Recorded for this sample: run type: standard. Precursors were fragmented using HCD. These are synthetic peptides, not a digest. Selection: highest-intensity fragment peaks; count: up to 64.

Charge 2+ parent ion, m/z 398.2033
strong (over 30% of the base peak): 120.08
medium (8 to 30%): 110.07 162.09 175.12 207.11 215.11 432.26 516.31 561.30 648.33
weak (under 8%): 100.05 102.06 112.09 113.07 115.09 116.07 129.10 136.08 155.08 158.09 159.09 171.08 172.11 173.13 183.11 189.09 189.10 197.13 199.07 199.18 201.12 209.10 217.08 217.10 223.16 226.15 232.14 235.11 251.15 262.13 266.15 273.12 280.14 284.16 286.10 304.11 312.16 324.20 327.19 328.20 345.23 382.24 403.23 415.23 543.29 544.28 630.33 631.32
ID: FSESIGR
Probability: 0.99
Explained intensity: 71%
Order taken from the database: none
Fragment annotation: 102.06 is immonium E, 112.09 is immonium R-17, 120.08 is immonium F, 158.09 is y1-17, 173.13 is SI-28 internal, 175.12 is y1, 183.11 is SI-18 internal, 201.12 is SI internal, 207.11 is a2, 215.11 is y2-17, 217.10 is b2-18, 232.14 is y2, 235.11 is b2, 286.10 is SES-18 internal, 304.11 is SES internal, 328.20 is y3-17, 345.23 is y3, 415.23 is y4-17, 432.26 is y4, 543.29 is y5-18, 561.30 is y5, 630.33 is y6-18, 648.33 is y6